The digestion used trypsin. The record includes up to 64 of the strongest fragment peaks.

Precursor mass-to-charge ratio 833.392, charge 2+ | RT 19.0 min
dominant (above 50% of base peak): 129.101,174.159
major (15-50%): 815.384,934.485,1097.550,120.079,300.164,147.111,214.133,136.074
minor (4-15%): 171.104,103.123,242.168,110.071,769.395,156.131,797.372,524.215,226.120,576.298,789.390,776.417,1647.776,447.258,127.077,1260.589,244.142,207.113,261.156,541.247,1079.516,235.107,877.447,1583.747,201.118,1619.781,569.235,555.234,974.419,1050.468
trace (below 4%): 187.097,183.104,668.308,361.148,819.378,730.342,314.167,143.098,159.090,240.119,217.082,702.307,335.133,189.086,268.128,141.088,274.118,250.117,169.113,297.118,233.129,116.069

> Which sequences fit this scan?
1) FSGNYYGTTVESVNK	0.99

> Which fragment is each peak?
120.079 (imm(F)) | 129.101 (y1-H2O) | 136.074 (imm(Y)) | 147.111 (y1) | 207.113 (a2) | 235.107 (b2) | 261.156 (y2) | 274.118 (b3-H2O) | 335.133 (GNY internal) | 447.258 (y4) | 569.235 (b5) | 576.298 (y5) | 776.417 (y7) | 877.447 (y8) | 934.485 (y9) | 1097.550 (y10) | 1260.589 (y11)

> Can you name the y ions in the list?
y1, y2, y4, y5, y7, y8, y9, y10 and y11.

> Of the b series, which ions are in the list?
b2 and b5.

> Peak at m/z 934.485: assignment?
m/z 934.485 is labelled y9, which refers to the last 9 residues (GTTVESVNK), charge 1+.